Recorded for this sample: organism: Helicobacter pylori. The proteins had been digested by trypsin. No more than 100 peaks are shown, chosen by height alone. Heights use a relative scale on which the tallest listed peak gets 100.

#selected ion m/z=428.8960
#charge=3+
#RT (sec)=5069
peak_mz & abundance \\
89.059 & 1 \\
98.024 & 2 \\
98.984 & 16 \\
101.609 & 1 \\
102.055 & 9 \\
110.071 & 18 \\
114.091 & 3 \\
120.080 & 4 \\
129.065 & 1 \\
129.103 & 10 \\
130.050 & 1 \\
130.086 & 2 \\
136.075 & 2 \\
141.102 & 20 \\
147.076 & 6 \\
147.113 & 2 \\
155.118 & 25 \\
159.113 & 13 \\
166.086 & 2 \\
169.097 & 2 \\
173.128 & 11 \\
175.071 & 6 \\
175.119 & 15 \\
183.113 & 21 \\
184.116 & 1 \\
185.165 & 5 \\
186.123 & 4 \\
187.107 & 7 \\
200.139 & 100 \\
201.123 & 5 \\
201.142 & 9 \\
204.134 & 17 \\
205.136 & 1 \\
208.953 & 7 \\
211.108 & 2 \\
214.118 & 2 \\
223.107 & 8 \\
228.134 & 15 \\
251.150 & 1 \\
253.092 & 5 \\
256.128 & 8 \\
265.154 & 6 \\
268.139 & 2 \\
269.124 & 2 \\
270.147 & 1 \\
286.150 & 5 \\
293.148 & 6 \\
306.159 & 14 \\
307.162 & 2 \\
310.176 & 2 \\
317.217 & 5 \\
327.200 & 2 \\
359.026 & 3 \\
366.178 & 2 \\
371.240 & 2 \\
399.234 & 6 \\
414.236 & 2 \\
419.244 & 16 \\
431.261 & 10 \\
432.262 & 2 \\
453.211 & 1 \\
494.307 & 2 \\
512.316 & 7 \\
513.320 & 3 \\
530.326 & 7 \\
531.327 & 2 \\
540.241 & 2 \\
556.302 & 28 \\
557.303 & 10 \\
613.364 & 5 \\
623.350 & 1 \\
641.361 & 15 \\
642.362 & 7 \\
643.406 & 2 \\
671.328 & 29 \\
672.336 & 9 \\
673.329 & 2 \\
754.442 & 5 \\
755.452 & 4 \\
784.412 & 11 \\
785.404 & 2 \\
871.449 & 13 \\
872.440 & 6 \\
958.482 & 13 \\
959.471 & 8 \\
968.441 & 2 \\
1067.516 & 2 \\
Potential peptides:
* NIVSSIDHIMR: 99%
Modifications: none
Formula: C54H93N17O17S
Precursor error: +0.4 ppm
Bond coverage: 9 of 10
Protein: RNA polymerase sigma factor RpoD (rpoD, P55993)
Position in protein: 584-594
Peak annotations: y1 175.119, y2 306.159, y3 419.244, y4 556.302, y5 671.328, y6 784.412, y7 871.449, y8 958.482, b2 228.134, b3 327.200, b4 414.236, b2-NH3 211.108, b3-NH3 310.176, a2 200.139, int SS-CO 147.076, int VS-CO 159.113, int VS-H2O 169.097, int SI-CO 173.128, int SS 175.071, int SI-H2O 183.113, int VS 187.107, int SI 201.123, int HI 251.150, int DH 253.092, int IDH 366.178, int SIDH 453.211, imm(H) 110.071, int SI-H2O iso1 184.116, a2 iso1 201.142, y2 iso1 307.162, y4 iso1 557.303, y5 iso1 672.336
Probable co-eluting peptide: ERILELVNLGK (3+), giving y1 147.113, y2 204.134, b2 286.150, y3 317.217, b3 399.234, y4 431.261, b4 512.316, y5 530.326, b5 641.361, b6 754.442